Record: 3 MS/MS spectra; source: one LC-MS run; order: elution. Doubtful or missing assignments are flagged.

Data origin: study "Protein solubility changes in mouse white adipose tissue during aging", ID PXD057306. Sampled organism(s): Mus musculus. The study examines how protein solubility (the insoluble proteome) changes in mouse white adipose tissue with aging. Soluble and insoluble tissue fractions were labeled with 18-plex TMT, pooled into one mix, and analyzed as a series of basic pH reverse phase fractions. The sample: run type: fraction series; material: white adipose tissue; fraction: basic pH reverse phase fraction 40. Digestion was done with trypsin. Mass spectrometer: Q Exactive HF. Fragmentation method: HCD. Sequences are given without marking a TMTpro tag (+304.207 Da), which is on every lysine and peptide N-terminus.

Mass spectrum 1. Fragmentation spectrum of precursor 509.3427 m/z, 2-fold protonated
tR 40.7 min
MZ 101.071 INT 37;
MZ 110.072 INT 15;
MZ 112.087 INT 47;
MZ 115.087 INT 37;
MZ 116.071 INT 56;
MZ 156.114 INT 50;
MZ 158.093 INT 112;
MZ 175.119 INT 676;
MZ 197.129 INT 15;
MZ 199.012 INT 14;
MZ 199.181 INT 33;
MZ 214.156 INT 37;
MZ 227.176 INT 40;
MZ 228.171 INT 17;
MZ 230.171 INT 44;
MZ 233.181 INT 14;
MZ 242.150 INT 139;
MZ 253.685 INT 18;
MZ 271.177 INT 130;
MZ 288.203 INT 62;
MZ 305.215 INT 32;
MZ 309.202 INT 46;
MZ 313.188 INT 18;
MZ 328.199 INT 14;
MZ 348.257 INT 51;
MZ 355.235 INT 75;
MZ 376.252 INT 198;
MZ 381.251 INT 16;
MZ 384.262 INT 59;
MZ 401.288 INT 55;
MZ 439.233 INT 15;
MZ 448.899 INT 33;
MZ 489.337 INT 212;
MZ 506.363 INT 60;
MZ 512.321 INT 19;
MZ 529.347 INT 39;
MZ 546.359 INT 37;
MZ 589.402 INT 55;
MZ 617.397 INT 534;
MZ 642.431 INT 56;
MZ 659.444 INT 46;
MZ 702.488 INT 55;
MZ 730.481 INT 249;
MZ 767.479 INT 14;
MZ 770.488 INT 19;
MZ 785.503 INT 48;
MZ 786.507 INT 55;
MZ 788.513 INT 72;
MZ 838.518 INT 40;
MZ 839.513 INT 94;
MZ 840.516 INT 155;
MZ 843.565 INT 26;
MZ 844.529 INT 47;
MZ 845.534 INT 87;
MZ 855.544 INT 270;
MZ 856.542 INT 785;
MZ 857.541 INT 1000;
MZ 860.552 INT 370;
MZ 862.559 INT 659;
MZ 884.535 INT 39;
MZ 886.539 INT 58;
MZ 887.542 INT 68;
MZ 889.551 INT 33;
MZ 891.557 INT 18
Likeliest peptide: IAGALLR (outside chance); LAGALLR (outside chance); AIGALLR (outside chance)
Matched peaks under the best match: 112.087 = Imm-R-NH3, 158.093 = y1-NH3, 175.119 = y1, 242.150 = internal GAL, 271.177 = y2-NH3, 288.203 = y2, 305.215 = whole tag, 313.188 = internal AGAL, 355.235 = internal GALL, 384.262 = y3-NH3, 401.288 = y3, 489.337 = b2, 512.321 = y5-NH3, 529.347 = y5, 546.359 = b3, 589.402 = a4, 617.397 = b4, 702.488 = a5, 730.481 = b5, 843.565 = b6

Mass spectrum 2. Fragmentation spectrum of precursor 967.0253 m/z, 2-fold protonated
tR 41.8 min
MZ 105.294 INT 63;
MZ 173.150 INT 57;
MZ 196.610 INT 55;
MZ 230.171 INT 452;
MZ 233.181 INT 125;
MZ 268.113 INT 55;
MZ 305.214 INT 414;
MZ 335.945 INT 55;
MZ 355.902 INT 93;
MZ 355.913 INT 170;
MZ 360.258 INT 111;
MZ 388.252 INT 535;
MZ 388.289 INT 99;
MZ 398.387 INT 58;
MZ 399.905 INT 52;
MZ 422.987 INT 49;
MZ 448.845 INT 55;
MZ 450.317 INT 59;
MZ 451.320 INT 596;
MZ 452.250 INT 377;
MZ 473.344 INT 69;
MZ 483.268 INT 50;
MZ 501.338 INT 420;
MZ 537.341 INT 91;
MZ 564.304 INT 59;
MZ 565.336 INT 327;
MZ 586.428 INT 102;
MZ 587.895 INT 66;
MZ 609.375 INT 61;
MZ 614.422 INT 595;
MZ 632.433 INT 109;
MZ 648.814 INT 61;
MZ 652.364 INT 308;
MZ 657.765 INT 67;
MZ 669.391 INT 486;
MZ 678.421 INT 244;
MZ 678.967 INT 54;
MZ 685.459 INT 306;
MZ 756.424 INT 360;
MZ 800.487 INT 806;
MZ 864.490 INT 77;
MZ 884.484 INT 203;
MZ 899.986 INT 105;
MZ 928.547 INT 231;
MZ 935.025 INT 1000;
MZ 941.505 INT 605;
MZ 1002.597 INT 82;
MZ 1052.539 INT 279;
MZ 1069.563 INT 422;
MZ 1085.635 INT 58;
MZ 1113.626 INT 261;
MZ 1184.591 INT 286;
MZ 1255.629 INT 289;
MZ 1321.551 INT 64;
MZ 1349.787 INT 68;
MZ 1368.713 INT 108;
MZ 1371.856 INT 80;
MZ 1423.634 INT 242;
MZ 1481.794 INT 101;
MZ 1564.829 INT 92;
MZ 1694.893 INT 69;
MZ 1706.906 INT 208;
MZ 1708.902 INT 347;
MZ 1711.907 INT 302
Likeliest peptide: M[Oxidation]LIGEPRGPMIDQR (outside chance)
Matched peaks: 305.214 = whole tag, 452.250 = b1, 501.338 = b2-CH4SO, 537.341 = a2, 565.336 = b2, 614.422 = b3-CH4SO, 678.421 = b3, 800.487 = b5-CH4SO, 864.490 = b5, 935.025 = precursor-CH4SO^2, 1052.539 = y9-NH3, 1069.563 = y9, 1255.629 = y11, 1368.713 = y12, 1481.794 = y13

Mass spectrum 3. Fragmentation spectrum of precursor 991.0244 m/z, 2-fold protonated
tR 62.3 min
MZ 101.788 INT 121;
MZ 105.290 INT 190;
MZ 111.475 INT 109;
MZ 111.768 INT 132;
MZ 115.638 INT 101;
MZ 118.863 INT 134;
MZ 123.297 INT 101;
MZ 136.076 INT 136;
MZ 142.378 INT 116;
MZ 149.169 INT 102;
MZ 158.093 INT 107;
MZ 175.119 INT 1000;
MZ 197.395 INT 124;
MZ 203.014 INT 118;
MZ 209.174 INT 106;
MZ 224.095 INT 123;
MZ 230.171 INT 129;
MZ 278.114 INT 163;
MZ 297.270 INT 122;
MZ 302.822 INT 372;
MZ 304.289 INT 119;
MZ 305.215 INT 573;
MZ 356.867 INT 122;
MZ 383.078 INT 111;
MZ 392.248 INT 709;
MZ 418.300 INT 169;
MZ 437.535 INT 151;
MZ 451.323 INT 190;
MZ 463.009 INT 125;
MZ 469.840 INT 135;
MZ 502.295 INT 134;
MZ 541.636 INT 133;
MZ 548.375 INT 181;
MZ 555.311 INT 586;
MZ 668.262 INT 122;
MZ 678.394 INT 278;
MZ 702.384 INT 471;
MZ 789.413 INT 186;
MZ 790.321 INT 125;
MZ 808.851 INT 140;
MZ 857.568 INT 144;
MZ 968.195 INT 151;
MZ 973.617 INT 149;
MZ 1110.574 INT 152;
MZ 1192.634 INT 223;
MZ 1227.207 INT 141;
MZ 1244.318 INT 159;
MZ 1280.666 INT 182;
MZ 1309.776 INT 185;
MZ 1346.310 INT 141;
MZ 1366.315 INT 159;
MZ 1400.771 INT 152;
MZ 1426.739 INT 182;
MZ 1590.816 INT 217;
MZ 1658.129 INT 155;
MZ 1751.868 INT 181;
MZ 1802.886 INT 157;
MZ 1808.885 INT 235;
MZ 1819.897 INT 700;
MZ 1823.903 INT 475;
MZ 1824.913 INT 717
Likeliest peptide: SYFSTNGIEYNIIR (favoured)
Matched peaks: 136.076 = Imm-Y, 158.093 = y1-NH3, 175.119 = y1, 305.215 = whole tag, 392.248 = b1, 555.311 = b2, 678.394 = y5, 702.384 = b3, 789.413 = b4, 1192.634 = y10, 1426.739 = y12